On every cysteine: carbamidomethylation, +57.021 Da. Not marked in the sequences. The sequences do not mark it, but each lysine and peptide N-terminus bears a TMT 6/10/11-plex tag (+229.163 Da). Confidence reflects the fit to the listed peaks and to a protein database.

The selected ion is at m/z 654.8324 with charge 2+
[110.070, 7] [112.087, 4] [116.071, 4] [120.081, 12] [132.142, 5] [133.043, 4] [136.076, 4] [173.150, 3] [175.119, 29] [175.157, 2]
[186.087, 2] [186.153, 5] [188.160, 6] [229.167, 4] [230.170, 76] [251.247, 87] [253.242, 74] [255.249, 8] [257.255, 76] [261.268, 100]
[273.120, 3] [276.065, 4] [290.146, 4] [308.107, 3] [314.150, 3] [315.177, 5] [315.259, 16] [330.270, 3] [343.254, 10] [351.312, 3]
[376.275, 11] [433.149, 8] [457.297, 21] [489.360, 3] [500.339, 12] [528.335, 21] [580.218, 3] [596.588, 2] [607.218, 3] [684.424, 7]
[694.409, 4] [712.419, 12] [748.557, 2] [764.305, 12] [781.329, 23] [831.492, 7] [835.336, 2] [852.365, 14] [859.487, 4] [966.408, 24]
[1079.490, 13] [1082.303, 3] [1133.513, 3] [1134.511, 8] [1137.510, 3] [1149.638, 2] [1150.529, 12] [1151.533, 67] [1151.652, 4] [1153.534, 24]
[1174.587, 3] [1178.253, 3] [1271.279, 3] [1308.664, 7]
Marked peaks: whole tag at 230.170, y1 at 175.119, y8 at 966.408, y6 at 781.329, b3 at 528.335, b2 at 457.297, a1 at 315.259, y7 at 852.365, b5 at 712.419, y6-NH3 at 764.305, immonium F at 120.081, a3 at 500.339, b1 at 343.254, y3-NH3 at 433.149, prec at 1308.664, a5 at 684.424, a6 at 831.492, immonium C(cam) at 133.043, y2 at 290.146, b5-H2O at 694.409, b6 at 859.487, immonium R-NH3 at 112.087, y2-NH3 at 273.120, int PSFCD at 607.218, y4-NH3 at 580.218, y7-NH3 at 835.336
Candidate: INAPSFCDR (near certain)
Modified residues: only the fixed ones
Elemental formula: C53[13C]4H90N15[15N]O17S
Monoisotopic mass: 1307.6495 Da
Mass error: +0.6 ppm
Cleavages seen: 7 of 8
Observed mass: 1307.650 Da
Order not shown by the fragments: P4-S5

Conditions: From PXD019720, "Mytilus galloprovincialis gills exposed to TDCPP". The origin of the sample is Mytilus galloprovincialis. The sample: run type: fraction series; material: gills; mixed conditions: control, solvent control (acetone) and TDCPP 10 µg/L at 7 and 28 days; extract: high pH reversed-phase peptide fraction; fraction: fraction 5. Cleavage enzyme: trypsin. MS/MS acquired on LTQ Orbitrap Elite.